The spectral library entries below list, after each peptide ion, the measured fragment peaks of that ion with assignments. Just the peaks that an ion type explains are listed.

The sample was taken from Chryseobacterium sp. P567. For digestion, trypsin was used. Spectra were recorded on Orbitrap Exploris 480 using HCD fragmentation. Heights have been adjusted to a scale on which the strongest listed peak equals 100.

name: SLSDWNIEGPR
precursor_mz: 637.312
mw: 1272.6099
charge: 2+
peaks:
- [159.091, 17, "immonium W"]
- [173.128, 100, "a(2)"]
- [175.119, 6, "y(1)"]
- [201.123, 24, "b(2)"]
- [203.066, 3, "int(SD)"]
- [255.145, 4, "y(2)-NH3"]
- [270.145, 5, "b(3)-H2O"]
- [272.172, 3, "y(2)"]
- [274.118, 2, "int(DW-CO)"]
- [288.155, 4, "b(3)"]
- [301.129, 5, "int(WN)"]
- [302.113, 2, "int(DW)"]
- [312.167, 6, "y(3)-NH3"]
- [329.193, 26, "y(3)"]
- [389.146, 2, "int(SDW)"]
- [441.208, 3, "y(4)-NH3"]
- [458.236, 14, "y(4)"]
- [503.188, 3, "int(SDWN)"]
- [571.319, 11, "y(5)"]
- [668.334, 4, "y(6)-NH3"]
- [685.362, 23, "y(6)"]
- [854.414, 2, "y(7)-NH3"]
- [871.440, 33, "y(7)"]
- [986.463, 16, "y(8)"]
- [1055.488, 4, "y(9)-H2O"]
- [1056.478, 2, "y(9)-NH3"]
- [1073.499, 52, "y(9)"]
Reliability: almost certain, 99%

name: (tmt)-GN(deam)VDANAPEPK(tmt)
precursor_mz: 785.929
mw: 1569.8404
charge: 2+
peaks:
- [230.170, 35, "whole tag"]
- [287.192, 3, "b(1)"]
- [376.275, 8, "y(1)"]
- [402.219, 22, "b(2)"]
- [473.328, 100, "y(2)"]
- [501.287, 6, "b(3)"]
- [584.360, 4, "y(3)-H2O"]
- [602.371, 3, "y(3)"]
- [616.313, 34, "b(4)"]
- [659.352, 2, "a(5)"]
- [687.353, 9, "b(5)"]
- [699.423, 44, "y(4)"]
- [770.460, 27, "y(5)"]
- [773.396, 4, "a(6)"]
- [776.921, 9, "precursor-H2O^2"]
- [777.416, 18, "precursor-NH3^2"]
- [801.391, 50, "b(6)"]
- [844.439, 9, "a(7)"]
- [854.427, 2, "b(7)-H2O"]
- [872.429, 41, "b(7)"]
- [884.500, 5, "y(6)"]
- [938.514, 2, "y(7)-NH3"]
- [955.542, 12, "y(7)"]
- [969.487, 3, "b(8)"]
- [1098.525, 29, "b(9)"]
Reliability: almost certain, 99%